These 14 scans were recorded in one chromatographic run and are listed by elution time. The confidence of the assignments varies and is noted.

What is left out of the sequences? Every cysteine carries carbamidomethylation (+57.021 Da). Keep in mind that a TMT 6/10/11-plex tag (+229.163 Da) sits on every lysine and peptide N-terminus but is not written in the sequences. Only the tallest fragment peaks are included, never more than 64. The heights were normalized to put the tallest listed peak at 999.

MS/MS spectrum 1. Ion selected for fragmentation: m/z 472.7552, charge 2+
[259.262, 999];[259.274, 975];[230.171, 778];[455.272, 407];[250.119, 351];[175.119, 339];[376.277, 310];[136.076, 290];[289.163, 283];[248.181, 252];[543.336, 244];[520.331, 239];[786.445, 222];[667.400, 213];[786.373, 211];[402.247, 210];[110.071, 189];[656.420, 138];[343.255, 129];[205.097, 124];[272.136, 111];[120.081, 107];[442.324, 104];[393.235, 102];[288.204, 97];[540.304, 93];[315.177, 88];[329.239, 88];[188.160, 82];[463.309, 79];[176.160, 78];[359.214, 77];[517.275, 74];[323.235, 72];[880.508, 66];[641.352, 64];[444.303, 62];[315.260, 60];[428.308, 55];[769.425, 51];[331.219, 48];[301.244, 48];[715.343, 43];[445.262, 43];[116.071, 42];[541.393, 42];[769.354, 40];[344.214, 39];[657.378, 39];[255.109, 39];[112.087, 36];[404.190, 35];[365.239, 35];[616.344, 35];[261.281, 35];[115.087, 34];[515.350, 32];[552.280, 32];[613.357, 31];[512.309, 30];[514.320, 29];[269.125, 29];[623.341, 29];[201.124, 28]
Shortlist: unassigned
Observed mass: 943.496 Da

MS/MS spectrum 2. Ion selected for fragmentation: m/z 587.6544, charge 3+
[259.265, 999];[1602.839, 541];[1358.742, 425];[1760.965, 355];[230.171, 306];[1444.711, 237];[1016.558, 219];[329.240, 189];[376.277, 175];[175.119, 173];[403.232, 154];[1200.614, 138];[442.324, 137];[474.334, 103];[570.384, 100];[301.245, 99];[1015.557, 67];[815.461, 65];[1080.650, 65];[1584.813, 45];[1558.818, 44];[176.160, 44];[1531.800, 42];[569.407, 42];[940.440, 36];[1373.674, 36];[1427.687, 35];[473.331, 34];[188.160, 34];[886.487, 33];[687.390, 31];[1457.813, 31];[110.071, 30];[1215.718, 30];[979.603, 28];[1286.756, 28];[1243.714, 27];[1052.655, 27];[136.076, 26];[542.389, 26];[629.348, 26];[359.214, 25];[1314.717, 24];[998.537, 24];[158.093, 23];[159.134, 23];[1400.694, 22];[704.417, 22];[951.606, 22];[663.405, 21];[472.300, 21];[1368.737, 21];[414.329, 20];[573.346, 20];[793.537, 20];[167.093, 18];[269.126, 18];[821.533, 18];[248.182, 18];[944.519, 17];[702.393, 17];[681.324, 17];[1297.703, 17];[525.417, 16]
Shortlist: unassigned
Observed mass: 1759.941 Da

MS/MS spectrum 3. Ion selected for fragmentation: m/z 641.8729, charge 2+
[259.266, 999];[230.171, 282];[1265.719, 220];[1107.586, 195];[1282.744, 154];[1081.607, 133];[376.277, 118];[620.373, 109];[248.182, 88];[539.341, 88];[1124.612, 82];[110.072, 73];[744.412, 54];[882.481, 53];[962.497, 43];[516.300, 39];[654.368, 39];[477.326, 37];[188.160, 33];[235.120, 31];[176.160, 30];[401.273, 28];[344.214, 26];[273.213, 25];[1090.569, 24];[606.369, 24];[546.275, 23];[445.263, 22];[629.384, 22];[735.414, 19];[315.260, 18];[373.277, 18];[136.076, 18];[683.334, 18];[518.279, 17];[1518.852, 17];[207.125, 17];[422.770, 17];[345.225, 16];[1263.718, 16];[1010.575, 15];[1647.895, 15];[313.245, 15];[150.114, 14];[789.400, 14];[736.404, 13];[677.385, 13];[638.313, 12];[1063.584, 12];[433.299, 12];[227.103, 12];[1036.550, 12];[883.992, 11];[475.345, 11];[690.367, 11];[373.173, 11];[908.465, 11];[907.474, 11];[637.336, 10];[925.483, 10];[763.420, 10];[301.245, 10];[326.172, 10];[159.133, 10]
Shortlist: no peptide assigned
Observed mass: 1281.731 Da

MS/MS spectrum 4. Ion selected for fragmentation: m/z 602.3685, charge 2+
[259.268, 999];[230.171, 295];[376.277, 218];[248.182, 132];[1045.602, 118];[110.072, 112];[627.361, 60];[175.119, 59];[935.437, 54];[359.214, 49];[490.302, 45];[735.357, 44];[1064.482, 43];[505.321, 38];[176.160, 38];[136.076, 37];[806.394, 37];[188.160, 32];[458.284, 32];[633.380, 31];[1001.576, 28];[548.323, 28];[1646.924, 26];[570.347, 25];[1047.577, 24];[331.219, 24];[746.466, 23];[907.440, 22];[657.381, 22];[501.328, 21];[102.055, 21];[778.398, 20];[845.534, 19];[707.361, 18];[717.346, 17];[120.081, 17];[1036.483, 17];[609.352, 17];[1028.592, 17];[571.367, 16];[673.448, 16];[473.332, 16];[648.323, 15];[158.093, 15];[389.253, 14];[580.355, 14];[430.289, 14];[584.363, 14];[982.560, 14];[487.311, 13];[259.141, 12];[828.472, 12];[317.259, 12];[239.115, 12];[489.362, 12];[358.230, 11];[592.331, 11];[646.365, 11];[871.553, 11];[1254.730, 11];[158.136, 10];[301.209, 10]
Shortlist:
1. EVLGAEK (0.80)
Observed mass: 1202.722 Da
Assignments:
* 376.277 = y(1)
* 505.321 = y(2)
* 633.380 = y(4)
* 746.466 = y(5)
* 845.534 = y(6)
* 359.214 = b(1)
* 458.284 = b(2)
* 571.367 = b(3)
* 828.472 = b(6)
* 487.311 = y(2)-H2O
* 331.219 = a(1)
* 430.289 = a(2)
* 102.055 = E immonium
* 230.171 = cleaved tag

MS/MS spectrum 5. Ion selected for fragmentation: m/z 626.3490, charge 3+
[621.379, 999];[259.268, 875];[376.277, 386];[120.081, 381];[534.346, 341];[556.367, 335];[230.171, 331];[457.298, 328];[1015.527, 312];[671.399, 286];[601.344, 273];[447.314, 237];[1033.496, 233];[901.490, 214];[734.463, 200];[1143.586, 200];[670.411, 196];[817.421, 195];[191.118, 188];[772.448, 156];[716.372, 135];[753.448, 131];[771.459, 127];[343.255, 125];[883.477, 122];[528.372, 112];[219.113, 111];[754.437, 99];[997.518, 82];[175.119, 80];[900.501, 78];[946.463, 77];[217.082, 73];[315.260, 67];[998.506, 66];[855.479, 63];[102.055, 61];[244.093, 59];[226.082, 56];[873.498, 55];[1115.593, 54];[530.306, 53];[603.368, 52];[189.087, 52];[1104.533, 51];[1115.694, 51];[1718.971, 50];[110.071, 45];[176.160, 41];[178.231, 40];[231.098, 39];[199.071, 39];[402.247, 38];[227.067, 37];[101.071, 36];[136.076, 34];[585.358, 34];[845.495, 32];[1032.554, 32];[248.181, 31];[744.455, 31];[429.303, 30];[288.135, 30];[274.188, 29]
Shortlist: unidentified
Observed mass: 1876.025 Da

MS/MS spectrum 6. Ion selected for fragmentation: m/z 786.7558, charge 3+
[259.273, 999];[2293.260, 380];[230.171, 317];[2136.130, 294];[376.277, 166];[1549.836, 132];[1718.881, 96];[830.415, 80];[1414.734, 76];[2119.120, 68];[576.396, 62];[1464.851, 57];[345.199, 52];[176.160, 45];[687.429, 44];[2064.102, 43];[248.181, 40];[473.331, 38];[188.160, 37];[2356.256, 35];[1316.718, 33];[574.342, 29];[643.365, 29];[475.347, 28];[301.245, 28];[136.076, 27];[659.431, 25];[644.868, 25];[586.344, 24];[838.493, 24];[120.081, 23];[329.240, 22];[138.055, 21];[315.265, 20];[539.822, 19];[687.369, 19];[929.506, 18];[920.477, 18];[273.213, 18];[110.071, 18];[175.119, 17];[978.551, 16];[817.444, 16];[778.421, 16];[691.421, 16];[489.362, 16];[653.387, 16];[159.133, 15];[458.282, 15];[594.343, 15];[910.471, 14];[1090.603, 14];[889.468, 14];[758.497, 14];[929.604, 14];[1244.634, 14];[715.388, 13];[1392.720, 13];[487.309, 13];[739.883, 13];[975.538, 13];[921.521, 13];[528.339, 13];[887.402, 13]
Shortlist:
1. DLQEDKEGM(+15.99)FDTVK (0.90)
Modified residues: oxidation on M9 | Elemental formula: C94[13C]12H171N20[15N]3O34S | Calculated monoisotopic mass: 2357.2393 Da | Intensity explained: 27% | Protein's organism: Bacillus subtilis | Observed mass: 2357.246 Da
Assignments:
* 376.277 = y(1)
* 475.347 = y(2)
* 576.396 = y(3)
* 691.421 = y(4)
* 838.493 = y(5)
* 345.199 = b(1)
* 458.282 = b(2)
* 586.344 = b(3)
* 715.388 = b(4)
* 830.415 = b(5)
* 594.343 = b(6)++
* 1316.718 = b(7)
* 687.369 = b(8)++
* 978.551 = y(7)-CH4SO
* 1464.851 = y(9)-CH4SO
* 1718.881 = b(11)-CH4SO
* 120.081 = F immonium
* 230.171 = cleaved tag

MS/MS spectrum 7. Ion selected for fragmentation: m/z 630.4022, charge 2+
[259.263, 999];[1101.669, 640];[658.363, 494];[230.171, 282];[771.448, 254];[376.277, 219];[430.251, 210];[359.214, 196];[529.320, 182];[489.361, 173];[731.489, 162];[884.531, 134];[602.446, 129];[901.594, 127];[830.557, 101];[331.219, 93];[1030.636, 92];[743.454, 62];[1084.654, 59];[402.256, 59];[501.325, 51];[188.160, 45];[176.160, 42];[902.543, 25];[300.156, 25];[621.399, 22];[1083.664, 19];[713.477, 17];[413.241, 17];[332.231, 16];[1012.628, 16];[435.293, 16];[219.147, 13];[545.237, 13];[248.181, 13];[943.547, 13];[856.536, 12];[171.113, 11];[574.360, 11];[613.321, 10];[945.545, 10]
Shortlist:
1. EAVEILK (0.99)
Modified residues: only the fixed ones | Elemental formula: C52[13C]8H104N10[15N]2O16 | Calculated monoisotopic mass: 1258.7902 Da | Intensity explained: 60% | Protein's organism: Bacillus subtilis | Observed mass: 1258.790 Da
Assignments:
* 376.277 = y(1)
* 489.361 = y(2)
* 602.446 = y(3)
* 731.489 = y(4)
* 830.557 = y(5)
* 901.594 = y(6)
* 359.214 = b(1)
* 430.251 = b(2)
* 529.320 = b(3)
* 658.363 = b(4)
* 771.448 = b(5)
* 884.531 = b(6)
* 713.477 = y(4)-H2O
* 331.219 = a(1)
* 402.256 = a(2)
* 501.325 = a(3)
* 743.454 = a(5)
* 856.536 = a(6)
* 621.399 = precursor-H2O++
* 171.113 = internal-AV
* 300.156 = internal-AVE
* 413.241 = internal-AVEI
* 230.171 = cleaved tag

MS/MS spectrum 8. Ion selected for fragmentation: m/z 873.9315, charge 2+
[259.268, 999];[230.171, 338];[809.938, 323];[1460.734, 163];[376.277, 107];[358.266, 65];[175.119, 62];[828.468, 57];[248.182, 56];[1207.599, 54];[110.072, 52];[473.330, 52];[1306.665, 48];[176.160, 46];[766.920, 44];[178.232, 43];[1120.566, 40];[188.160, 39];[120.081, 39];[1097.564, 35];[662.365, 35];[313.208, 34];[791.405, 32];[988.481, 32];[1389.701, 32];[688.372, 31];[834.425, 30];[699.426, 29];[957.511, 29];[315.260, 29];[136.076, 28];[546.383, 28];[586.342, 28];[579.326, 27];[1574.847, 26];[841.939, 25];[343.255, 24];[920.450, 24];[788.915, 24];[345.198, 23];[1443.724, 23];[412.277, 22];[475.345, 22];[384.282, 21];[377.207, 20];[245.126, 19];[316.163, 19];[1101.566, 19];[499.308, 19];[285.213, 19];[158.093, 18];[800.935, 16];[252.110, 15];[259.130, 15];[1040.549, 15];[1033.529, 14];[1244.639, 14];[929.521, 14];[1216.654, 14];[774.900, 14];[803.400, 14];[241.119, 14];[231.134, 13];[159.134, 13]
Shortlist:
1. M(+15.99)VSSLEEM(+15.99)GFLSR (0.35)
Observed mass: 1745.848 Da
Assignments:
* 175.119 = y(1)
* 579.326 = y(5)
* 377.207 = b(1)
* 158.093 = y(1)-NH3
* 245.126 = y(2)-NH3
* 662.365 = y(6)-CH4SO
* 791.405 = y(7)-CH4SO
* 920.450 = y(8)-CH4SO
* 1033.529 = y(9)-CH4SO
* 1120.566 = y(10)-CH4SO
* 1207.599 = y(11)-CH4SO
* 1306.665 = y(12)-CH4SO
* 412.277 = b(2)-CH4SO
* 499.308 = b(3)-CH4SO
* 586.342 = b(4)-CH4SO
* 699.426 = b(5)-CH4SO
* 828.468 = b(6)-CH4SO
* 957.511 = b(7)-CH4SO
* 841.939 = precursor-CH4SO++
* 120.081 = F immonium
* 230.171 = cleaved tag

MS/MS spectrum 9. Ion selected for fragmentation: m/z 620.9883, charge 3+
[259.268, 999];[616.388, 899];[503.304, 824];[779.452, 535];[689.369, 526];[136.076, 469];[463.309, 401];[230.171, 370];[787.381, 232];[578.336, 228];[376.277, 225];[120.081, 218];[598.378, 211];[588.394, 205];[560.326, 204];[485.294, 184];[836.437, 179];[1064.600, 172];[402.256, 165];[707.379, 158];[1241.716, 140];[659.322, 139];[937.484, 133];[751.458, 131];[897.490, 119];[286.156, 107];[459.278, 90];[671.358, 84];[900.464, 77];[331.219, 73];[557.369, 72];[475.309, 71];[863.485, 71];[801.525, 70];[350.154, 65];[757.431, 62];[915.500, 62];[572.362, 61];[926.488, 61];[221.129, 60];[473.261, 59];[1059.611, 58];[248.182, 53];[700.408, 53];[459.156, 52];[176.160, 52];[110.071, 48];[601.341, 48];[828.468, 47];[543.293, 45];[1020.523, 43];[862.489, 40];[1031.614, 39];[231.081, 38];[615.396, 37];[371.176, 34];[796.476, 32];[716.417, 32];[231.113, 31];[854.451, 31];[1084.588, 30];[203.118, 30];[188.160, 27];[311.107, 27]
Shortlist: no reliable match
Observed mass: 1859.943 Da

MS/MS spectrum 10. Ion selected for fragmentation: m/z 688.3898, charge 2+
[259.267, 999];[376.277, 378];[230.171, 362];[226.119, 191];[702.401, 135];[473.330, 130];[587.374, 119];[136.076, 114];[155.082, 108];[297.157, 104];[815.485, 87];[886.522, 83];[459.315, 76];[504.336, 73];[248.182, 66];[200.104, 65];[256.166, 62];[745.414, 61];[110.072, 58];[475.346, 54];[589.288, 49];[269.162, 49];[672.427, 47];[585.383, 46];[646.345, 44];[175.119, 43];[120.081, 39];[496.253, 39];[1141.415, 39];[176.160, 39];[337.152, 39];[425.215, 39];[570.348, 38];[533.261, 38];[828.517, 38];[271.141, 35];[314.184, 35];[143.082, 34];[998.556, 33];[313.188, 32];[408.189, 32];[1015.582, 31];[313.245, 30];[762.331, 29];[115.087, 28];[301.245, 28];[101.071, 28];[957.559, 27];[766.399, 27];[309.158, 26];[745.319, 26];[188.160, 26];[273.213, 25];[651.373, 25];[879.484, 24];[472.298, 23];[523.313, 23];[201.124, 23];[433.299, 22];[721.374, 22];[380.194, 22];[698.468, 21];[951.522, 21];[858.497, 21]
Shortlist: not identified
Observed mass: 1374.765 Da

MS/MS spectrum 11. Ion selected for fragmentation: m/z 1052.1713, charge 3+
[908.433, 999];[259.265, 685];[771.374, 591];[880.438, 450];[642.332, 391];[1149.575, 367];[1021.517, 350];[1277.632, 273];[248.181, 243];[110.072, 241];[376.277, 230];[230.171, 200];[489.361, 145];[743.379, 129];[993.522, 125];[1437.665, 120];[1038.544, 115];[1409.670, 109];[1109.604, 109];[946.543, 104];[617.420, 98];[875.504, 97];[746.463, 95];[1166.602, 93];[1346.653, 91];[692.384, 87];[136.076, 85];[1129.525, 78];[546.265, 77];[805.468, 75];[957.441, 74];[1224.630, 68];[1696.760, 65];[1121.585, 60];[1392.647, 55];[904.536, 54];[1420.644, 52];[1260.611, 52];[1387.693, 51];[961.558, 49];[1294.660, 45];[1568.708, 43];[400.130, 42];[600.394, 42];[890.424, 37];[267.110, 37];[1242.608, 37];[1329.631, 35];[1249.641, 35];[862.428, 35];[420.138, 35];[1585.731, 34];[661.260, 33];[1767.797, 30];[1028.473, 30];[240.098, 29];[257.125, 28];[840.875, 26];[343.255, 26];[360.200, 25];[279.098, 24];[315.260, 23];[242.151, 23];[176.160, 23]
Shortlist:
1. IYGEIVGYGSTGDAYHITAPAQDGEGGAR (0.90)
Modified residues: only the fixed ones | Elemental formula: C135[13C]4H209N36[15N]O47 | Calculated monoisotopic mass: 3153.5206 Da | Intensity explained: 15% | Protein's organism: Bacillus subtilis | Observed mass: 3153.492 Da
Assignments:
* 360.200 = y(4)
* 546.265 = y(6)
* 957.441 = y(10)
* 1028.473 = y(11)
* 1129.525 = y(12)
* 1242.608 = y(13)
* 343.255 = b(1)
* 692.384 = b(4)
* 805.468 = b(5)
* 904.536 = b(6)
* 961.558 = b(7)
* 1767.797 = y(18)-H2O
* 315.260 = a(1)
* 110.072 = H immonium
* 136.076 = Y immonium
* 230.171 = cleaved tag

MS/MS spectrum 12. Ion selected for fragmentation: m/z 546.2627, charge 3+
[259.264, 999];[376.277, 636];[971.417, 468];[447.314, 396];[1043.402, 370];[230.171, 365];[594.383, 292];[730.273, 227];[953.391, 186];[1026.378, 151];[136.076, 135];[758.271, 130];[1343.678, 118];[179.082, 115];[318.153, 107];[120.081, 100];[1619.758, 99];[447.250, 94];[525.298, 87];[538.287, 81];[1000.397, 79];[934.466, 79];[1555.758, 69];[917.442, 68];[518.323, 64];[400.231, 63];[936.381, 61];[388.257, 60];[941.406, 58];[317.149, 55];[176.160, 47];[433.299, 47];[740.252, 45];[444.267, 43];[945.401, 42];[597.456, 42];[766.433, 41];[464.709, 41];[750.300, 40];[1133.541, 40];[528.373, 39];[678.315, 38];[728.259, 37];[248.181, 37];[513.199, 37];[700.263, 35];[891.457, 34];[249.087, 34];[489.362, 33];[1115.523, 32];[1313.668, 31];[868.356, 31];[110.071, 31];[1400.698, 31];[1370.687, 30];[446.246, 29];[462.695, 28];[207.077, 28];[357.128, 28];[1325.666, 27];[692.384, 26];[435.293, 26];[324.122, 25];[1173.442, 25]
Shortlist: no peptide assigned
Observed mass: 1635.766 Da

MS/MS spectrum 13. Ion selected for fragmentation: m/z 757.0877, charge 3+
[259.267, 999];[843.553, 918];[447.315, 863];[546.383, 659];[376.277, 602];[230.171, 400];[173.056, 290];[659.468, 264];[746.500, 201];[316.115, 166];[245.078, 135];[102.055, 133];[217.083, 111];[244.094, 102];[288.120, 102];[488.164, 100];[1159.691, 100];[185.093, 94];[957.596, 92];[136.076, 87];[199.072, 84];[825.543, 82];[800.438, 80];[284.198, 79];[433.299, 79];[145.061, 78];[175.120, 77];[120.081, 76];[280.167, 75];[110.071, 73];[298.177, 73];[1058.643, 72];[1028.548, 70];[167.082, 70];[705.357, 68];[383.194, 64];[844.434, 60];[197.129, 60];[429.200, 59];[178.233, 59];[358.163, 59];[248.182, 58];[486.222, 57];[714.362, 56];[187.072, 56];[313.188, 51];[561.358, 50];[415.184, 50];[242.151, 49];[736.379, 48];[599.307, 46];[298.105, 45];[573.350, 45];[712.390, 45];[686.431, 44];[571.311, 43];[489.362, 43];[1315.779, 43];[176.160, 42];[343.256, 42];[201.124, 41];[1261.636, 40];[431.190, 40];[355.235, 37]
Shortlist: unidentified
Observed mass: 2268.241 Da

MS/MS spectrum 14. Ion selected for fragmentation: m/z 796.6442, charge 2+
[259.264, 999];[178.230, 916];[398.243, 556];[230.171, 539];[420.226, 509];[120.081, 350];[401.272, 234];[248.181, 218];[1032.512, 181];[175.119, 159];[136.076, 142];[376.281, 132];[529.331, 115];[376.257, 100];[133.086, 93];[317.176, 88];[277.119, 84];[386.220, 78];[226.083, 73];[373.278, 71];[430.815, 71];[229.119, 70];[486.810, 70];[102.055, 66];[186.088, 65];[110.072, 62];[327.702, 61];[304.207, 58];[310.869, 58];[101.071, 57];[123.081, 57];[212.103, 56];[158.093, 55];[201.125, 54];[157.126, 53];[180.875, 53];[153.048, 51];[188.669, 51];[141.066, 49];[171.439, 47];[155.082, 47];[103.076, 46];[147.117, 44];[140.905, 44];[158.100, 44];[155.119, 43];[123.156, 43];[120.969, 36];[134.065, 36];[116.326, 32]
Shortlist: unknown
Observed mass: 1591.274 Da

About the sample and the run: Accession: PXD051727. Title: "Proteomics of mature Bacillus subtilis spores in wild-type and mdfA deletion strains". Taxon: Bacillus subtilis PY79. Conditions of this sample: strain: PY79; material: mature spores; extract: high pH reversed-phase peptide fraction; fraction: 3. Digestion: trypsin. Measurements were performed with Orbitrap Fusion as the instrument.